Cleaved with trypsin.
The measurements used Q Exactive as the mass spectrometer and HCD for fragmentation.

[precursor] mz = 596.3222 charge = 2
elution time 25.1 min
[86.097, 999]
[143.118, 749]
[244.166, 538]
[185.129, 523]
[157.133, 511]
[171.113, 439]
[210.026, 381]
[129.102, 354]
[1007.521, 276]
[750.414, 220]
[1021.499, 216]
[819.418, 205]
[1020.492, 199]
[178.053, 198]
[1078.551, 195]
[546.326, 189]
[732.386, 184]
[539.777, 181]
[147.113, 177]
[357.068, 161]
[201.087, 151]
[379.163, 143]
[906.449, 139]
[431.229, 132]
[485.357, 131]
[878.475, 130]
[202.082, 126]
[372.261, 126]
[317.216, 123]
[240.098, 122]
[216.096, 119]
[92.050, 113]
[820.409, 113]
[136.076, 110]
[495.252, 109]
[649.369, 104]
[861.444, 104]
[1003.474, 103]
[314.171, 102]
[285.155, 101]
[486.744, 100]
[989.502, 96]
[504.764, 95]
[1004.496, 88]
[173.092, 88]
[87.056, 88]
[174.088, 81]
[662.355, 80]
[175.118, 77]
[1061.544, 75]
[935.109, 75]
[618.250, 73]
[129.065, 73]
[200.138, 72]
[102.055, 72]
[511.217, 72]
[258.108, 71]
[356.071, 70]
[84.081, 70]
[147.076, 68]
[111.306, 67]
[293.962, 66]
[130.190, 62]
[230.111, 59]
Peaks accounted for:
147.113	y1 +K
244.166	y2 +P
372.261	y3 +K
649.369	y5 +NY
750.414	y6 +T
878.475	y7 +Q
1007.521	y8 +E
1078.551	y9 +A
539.777	y9^2
185.129	b2 +IA
314.171	b3 +E
129.102	y1-H2O
861.444	y7-NH3
431.229	y7-NH3^2
989.502	y8-H2O
495.252	y8-H2O^2
157.133	a2
173.092	internal AE-CO
201.087	internal AE
216.096	internal TN
240.098	internal EQ-H2O
258.108	internal EQ
379.163	internal TNY
84.081	imm(K-NH3)
86.097	imm(L/I)
87.056	imm(N)
102.055	imm(E)
136.076	imm(Y)
ID: IAEQTNYKPK
Confidence: high, 99%
PTMs: none; Elemental formula: C53H86N14O17; Monoisotopic mass: 1190.6295 Da; Share of listed intensity explained: 53%; Bonds covered: 8 of 9; Neutral mass: 1190.630 Da; Order taken from the database: N6-Y7